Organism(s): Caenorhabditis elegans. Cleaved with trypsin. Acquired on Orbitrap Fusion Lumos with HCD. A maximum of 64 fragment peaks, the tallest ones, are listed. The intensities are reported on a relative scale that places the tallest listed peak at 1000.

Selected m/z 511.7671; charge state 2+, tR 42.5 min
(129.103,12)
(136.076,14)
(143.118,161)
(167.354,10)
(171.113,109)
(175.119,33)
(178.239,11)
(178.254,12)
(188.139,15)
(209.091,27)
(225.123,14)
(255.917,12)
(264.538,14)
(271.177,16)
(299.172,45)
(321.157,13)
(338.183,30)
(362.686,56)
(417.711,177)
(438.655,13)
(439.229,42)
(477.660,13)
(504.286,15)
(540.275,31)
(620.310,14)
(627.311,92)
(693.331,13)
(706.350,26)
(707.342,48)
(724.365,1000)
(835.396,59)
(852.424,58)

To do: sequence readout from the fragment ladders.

Precursor m/z = 511.7671, charge = 2+, neutral mass = 1021.520 Da.

y series, read from the C-terminus, starting from water plus a proton (19.018):
y1 175.119: +156.101 = R
y2 338.183: +163.064 = Y
y3 439.229: +101.046 = T
y4 540.275: +101.046 = T
y5 627.311: +87.036 = S
y6 724.365: +97.054 = P
y7 852.424: +128.059 = Q
Taking the last y ion from MH+ leaves 170.10 = possibly A + V, or G + L/I (order not shown)

The b ions, taken from the N-terminus, build up from a proton (1.007):
b2 171.113: +170.106 = possibly A + V, or G + L/I (order not shown)
b3 299.172: +128.059 = Q

Partial sequence: [170.106]QPSTTYR.

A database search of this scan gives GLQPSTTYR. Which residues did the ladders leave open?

170.106 = GL (calculated 170.106)
The peptide's calculated mass is 1021.519 Da.

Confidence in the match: 99%
Matched peaks: 136.076 immonium Y; 143.118 a2+; 171.113 b2+; 175.119 y1+; 271.177 a3+; 299.172 b3+; 321.157 y2-NH3+; 338.183 y2+; 362.686 y6++; 417.711 y7-H2O++; 439.229 y3+; 540.275 y4+; 627.311 y5+; 706.350 y6-H2O+; 707.342 y6-NH3+; 724.365 y6+; 835.396 y7-NH3+; 852.424 y7+